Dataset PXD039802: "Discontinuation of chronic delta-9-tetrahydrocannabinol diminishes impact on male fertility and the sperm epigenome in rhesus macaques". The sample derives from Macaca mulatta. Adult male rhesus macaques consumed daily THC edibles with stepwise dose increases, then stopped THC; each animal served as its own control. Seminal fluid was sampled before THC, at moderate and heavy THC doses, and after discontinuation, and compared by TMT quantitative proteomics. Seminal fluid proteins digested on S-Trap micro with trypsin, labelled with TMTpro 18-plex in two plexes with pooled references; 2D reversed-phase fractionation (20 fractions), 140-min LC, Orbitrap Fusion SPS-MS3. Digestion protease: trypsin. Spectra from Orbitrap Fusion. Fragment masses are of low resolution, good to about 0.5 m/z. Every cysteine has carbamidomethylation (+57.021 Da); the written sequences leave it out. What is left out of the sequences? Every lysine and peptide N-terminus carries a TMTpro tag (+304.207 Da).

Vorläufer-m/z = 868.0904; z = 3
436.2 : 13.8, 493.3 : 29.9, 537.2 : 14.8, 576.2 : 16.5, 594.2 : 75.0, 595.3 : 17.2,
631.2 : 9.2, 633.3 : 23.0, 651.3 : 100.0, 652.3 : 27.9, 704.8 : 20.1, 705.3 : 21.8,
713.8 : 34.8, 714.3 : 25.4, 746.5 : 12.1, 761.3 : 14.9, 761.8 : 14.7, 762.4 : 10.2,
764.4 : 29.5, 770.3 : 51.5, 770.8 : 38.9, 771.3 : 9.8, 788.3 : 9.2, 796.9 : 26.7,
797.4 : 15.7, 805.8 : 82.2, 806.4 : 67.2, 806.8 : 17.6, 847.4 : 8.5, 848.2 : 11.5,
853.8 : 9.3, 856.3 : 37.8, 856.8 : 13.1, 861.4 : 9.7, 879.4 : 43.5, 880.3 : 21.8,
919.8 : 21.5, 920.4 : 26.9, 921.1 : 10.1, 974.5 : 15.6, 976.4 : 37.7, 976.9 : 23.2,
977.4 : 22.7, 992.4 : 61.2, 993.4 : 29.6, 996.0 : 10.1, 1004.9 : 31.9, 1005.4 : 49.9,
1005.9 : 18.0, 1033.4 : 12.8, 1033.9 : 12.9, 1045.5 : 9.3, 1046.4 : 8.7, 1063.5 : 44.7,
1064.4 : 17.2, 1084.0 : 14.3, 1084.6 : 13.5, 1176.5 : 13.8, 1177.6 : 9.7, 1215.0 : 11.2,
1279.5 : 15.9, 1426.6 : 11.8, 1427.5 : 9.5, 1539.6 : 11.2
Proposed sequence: STPDGTEN[Deamidated]GDFLALDLGGTNFR (prob. 75%)
Measured neutral mass: 2601.249 Da
Peak annotations:
- 436.2: y3
- 493.3: b2
- 537.2: y4
- 576.2: y5-H2O
- 594.2: y5
- 595.3: y5 13C
- 633.3: y6-H2O
- 651.3: y6
- 652.3: y6 13C
- 704.8: b11-H2O^2
- 705.3: b4
- 713.8: b11^2
- 761.3: b12-H2O^2
- 764.4: y7
- 770.3: b12^2
- 796.9: b13-H2O^2 or y15-H2O^2
- 805.8: y15^2 or b13^2
- 861.4: y8-H2O or y16-H2O^2
- 879.4: y8
- 880.3: y8 13C
- 919.8: b15^2
- 921.1: y17^2
- 974.5: b7-H2O or y9-H2O
- 976.4: b16^2
- 992.4: y9 or b7
- 996.0: b17-H2O^2
- 1005.4: b17^2
- 1033.9: b18^2
- 1045.5: y10-H2O
- 1063.5: y10
- 1064.4: y10 13C
- 1084.0: b19^2
- 1176.5: y11
- 1177.6: y11 13C
- 1215.0: b21^2
- 1279.5: b10
- 1426.6: b11
- 1427.5: b11 13C
- 1539.6: b12